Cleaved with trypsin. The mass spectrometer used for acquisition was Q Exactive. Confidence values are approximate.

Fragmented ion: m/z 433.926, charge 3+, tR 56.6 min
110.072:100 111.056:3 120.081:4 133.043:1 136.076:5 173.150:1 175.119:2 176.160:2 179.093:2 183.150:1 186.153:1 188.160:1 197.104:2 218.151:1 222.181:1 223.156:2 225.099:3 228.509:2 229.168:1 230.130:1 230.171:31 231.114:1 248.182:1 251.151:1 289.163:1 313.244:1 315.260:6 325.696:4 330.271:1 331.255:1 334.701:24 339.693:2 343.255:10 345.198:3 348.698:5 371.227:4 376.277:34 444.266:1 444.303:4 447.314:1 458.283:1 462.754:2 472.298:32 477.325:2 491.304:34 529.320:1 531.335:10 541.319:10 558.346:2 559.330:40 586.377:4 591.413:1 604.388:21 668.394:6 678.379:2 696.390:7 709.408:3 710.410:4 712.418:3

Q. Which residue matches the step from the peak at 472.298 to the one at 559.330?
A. It works out to 87.032, which fits serine (S) (residue mass 87.032).

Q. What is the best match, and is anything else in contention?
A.
1) [TMT6plex]-IESHLDK[TMT6plex] (confidence 0.99)

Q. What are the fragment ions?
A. imm. H 110.072 | b(3) 559.330 | y(1) 376.277 | y(2) 491.304 | b(2) 472.298 | intact tag 230.171 | y(3) 604.388 | a(3) 531.335 | b(3)-18 541.319 | b(1) 343.255 | b(4) 696.390 | a(4) 668.394 | a(1) 315.260 | b(4)^2+ 348.698 | y(4)^2+ 371.227 | a(2) 444.303 | y(3)-18 586.377 | int SH 225.099 | int SH-28 197.104 | b(4)-18 678.379 | b(4)-18^2+ 339.693 | int HL-28 223.156 | b(6)^2+ 462.754 | int HL 251.151